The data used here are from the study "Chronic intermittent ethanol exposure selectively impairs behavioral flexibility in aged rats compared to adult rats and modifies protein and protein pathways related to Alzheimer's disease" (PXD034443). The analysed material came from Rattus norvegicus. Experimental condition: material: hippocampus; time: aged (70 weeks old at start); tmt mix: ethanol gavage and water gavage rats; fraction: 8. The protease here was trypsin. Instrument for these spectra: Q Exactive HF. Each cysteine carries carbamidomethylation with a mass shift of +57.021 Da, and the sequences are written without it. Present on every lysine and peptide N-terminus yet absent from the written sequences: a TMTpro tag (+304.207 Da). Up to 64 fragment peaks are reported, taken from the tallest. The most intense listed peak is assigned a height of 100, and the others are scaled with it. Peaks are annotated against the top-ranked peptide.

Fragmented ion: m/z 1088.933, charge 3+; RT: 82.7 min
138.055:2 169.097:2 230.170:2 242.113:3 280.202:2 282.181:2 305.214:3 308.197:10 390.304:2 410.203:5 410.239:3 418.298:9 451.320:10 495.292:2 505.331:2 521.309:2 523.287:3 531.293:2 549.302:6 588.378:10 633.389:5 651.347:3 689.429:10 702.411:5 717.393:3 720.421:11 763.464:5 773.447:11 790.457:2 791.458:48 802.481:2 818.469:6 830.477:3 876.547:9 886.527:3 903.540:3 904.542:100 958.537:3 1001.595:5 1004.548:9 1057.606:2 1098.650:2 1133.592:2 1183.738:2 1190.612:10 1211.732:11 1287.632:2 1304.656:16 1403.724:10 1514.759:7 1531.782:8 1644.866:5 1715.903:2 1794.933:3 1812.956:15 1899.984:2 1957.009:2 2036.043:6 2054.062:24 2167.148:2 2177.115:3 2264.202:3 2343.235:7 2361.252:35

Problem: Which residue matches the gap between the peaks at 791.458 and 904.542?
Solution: The observed gap, 113.084, agrees with the residue mass of leucine or isoleucine (L/I), 113.084.

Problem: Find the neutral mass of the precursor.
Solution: Applying (m/z − 1.00728) × 3 yields 3263.777 Da.

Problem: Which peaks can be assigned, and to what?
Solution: 169.097 = int(PA); 242.113 = int(PGS); 282.181 = int(ALP); 305.214 = whole tag; 308.197 = int(LPP); 390.304 = a1+; 410.203 = int(PGSPA); 410.239 = int(PAIQ); 418.298 = b1+; 451.320 = y1+; 505.331 = b2+; 523.287 = int(PGSPAI); 549.302 = int(PPLPGS); 588.378 = y2+; 633.389 = b3+; 689.429 = y3+; 702.411 = b4-H2O+; 720.421 = b4+; 763.464 = a5+; 773.447 = b5-H2O+; 791.458 = b5+; 818.469 = y4+; 876.547 = a6+; 886.527 = b6-H2O+; 904.542 = b6+; 1001.595 = b7+; 1004.548 = y5+; 1098.650 = b8+; 1133.592 = y6+; 1183.738 = a9+; 1190.612 = y7+; 1211.732 = b9+; 1287.632 = y8-NH3+; 1304.656 = y8+; 1403.724 = y9+; 1514.759 = y10-NH3+; 1531.782 = y10+; 1644.866 = y11+; 1715.903 = y12+; 1794.933 = y13-H2O+; 1812.956 = y13+; 1899.984 = y14+; 1957.009 = y15+; 2036.043 = y16-H2O+; 2054.062 = y16+; 2167.148 = y17+; 2264.202 = y18+; 2343.235 = y19-H2O+; 2361.252 = y19+

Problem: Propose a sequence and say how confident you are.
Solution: ISQSALPPLPGSPAIQVNGEWETHK
Estimated probability: 0.99
Competing matches: n/a

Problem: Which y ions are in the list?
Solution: y1, y2, y3, y4, y5, y6, y7, y8, y9, y10, y11, y12, y13, y14, y15, y16, y17, y18 and y19.

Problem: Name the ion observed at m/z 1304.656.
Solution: m/z 1304.656 corresponds to y8+, i.e. the last 8 residues (NGEWETHK), charge 1+.